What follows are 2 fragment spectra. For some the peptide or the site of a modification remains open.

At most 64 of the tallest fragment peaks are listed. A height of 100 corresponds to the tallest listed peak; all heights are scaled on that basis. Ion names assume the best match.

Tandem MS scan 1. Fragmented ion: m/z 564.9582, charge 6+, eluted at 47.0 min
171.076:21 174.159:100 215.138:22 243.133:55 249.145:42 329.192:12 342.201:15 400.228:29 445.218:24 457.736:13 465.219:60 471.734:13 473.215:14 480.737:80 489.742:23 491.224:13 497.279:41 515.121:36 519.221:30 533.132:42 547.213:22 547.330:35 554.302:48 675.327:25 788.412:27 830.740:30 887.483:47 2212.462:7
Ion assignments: 887.483 is y8, 243.133 is b2, 215.138 is a2
Rank 1: LEAAVAEAEQQGEAALSDARC[+71.0371]KLAELEGALQK selected as M+1 55%

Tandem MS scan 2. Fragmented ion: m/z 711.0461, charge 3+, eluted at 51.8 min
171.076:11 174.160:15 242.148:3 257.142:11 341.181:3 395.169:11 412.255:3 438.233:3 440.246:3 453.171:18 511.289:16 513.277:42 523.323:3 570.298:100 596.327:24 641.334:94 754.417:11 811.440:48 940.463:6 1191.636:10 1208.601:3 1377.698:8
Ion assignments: 513.277 is y5, 257.142 is y5(2+), 570.298 is y6, 641.334 is y7, 754.417 is y8, 811.440 is y9, 341.181 is b4, 440.246 is b5, 511.289 is b6, 1377.698 is b16, 412.255 is a5, 171.076 is P[+15.9949]G internal, 242.148 is GIA internal
Rank 1: GLP[+15.9949]GVAGAVGEP[+15.9949]GP[+15.9949]LGIAGPP[+15.9949]GAR 35%

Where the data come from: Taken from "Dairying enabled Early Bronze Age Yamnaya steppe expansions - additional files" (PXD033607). Derived from Homo sapiens. The protease used was trypsin. Mass spectrometer used: Q Exactive HF.